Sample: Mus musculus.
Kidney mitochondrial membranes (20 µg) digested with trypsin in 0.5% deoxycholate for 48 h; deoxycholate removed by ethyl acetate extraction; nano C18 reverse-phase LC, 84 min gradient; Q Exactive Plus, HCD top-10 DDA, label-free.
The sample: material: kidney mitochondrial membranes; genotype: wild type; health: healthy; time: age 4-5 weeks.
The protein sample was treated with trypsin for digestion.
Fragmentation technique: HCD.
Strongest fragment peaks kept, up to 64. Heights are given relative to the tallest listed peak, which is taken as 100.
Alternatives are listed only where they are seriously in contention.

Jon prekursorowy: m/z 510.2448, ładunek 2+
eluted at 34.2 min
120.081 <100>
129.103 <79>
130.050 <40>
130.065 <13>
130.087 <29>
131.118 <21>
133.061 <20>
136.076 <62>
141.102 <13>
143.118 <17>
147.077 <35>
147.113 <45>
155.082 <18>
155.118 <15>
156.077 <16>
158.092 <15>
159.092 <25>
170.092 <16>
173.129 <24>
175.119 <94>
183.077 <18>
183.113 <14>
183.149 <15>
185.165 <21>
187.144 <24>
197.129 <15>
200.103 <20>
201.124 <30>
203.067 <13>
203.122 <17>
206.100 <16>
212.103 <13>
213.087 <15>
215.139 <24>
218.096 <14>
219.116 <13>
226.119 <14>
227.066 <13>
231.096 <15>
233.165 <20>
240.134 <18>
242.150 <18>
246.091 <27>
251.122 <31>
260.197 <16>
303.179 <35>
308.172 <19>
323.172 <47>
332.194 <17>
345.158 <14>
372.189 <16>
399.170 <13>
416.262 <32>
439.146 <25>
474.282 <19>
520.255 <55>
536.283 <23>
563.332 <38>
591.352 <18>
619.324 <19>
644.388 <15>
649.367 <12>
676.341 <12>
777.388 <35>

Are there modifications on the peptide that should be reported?
Yes, it bears cyclisation to pyroglutamate on the N-terminus.

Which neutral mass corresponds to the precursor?
The neutral mass is 1018.475 Da, from (m/z − 1.00728) × 2.

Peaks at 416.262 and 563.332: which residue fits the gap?
A residue mass of 147.068, that of phenylalanine (F), matches the observed gap of 147.070.

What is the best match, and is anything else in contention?
1) [Gln->pyro-Glu]-QDTEFIQR [98%]

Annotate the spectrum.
{"120.081": "imm. F", "158.092": "y1-NH3", "175.119": "y1", "227.066": "b2", "303.179": "y2", "416.262": "y3", "439.146": "b4-H2O", "563.332": "y4"}

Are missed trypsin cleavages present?
None.

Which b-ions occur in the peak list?
b2.

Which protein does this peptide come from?
Complex I intermediate-associated protein 30, mitochondrial (Ndufaf1, Q9CWX2), residues 226 to 233; number of other genes with the same peptide: 1.

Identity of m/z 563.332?
m/z 563.332 corresponds to y4, i.e. the last 4 residues (FIQR), charge 1+.